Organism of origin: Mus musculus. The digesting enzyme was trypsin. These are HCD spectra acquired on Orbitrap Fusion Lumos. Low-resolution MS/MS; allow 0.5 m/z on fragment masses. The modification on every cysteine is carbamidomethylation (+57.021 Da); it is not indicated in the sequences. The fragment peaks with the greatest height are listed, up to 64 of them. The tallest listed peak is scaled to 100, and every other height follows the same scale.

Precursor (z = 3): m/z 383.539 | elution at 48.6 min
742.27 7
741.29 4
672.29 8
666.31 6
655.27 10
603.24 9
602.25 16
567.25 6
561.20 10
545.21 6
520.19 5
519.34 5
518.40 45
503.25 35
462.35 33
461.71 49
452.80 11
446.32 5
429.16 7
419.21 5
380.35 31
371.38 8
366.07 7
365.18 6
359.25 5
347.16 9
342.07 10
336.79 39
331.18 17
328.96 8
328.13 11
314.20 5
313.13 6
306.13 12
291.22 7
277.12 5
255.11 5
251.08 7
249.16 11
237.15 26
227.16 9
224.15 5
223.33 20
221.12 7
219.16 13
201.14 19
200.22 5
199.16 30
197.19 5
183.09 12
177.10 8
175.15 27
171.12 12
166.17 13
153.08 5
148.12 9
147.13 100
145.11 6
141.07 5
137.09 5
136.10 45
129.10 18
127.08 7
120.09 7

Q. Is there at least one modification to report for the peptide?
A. Modifications to report: none.

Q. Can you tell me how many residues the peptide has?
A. 9 residues.

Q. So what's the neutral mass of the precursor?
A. Applying (m/z − 1.00728) × 3 yields 1147.595 Da.

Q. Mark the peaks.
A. y1 = 175.15; y2 = 331.18; y2²⁺ = 166.17; y3 = 446.32; y5 = 672.29; y5²⁺ = 336.79; y6²⁺ = 380.35; y7²⁺ = 461.71; y8²⁺ = 518.40; b2 = 227.16; y6-H2O²⁺ = 371.38; a2 = 199.16; imm Y = 136.10

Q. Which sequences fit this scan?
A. ILYSPEDRR, 99%

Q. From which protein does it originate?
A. SPOC domain-containing protein 1 (Spocd1, B1ASB6), residues 854 to 862.

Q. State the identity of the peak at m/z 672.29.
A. It is y5 at m/z 672.29: the last 5 residues (PEDRR), charge 1+.

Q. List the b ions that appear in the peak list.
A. b2.

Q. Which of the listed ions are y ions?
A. y1, y2, y3, y5, y6, y7 and y8.